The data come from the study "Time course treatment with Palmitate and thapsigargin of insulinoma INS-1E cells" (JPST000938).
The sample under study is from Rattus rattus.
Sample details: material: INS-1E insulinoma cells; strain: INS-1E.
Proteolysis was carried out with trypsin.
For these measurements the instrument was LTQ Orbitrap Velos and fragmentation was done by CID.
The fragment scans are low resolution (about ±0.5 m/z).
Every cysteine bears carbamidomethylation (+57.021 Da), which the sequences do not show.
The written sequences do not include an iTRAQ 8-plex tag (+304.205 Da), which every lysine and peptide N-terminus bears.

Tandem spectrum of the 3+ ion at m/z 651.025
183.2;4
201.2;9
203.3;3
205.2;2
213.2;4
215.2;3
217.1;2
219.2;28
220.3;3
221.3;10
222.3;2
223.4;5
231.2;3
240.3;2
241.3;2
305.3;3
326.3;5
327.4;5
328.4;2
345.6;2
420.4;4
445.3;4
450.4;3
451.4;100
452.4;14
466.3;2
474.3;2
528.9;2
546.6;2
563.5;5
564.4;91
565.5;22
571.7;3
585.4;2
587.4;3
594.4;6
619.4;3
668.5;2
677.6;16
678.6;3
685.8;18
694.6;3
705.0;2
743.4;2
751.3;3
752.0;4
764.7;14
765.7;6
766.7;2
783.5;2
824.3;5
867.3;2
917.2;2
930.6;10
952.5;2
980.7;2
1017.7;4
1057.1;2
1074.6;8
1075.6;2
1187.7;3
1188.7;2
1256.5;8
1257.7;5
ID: DTM[+15.9949]DFSGLSLIK
Assignment confidence: 99%
Modifications: oxidation on M3
Chemical formula: C72[13C]14H143N19[15N]2O27S
Calculated mass: 1950.0593 Da
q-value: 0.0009
Source protein: Huntingtin-interacting protein 1-related protein (Hip1r, Q99PW9)
Protein positions: 975-986
Observed mass: 1950.053 Da
Order not shown by the fragments: T2-M3
Identified fragments: 420.4 is b1; 451.4 is y1; 452.4 is y1 iso1; 564.4 is y2; 565.5 is y2 iso1; 594.4 is b8++; 668.5 is b3; 677.6 is y3; 678.6 is y3 iso1; 685.8 is b10-H2O++; 694.6 is b10++; 764.7 is y4; 765.7 is y4 iso1; 783.5 is b4; 930.6 is b5; 1017.7 is b6; 1074.6 is b7; 1075.6 is b7 iso1; 1187.7 is b8; 1188.7 is b8 iso1